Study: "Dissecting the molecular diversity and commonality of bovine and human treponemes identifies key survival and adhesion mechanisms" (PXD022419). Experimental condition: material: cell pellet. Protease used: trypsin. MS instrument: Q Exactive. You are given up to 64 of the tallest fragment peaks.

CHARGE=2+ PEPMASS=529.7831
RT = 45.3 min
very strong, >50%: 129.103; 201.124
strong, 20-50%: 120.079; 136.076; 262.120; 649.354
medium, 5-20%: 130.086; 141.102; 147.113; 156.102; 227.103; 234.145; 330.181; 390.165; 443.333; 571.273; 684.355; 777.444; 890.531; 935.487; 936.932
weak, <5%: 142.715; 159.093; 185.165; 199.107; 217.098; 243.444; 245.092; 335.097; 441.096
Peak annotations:
y1: 147.11
y2: 234.15
y5: 571.27
y6: 684.36
b2: 262.12
y1-H2O: 129.10
y1-NH3: 130.09
b2-NH3: 245.09
immonium F: 120.08
immonium Y: 136.08
Sequence: FNIISSYSK
P(correct): 0.99
Mass error: +6.8 ppm
From protein: Methyl-accepting chemotaxis protein (HMPREF9195_02352, A0AA87TDW5)
Position in protein: 590-598
Neutral mass: 1057.552 Da
Order taken from the database: F1-N2, S5-Y7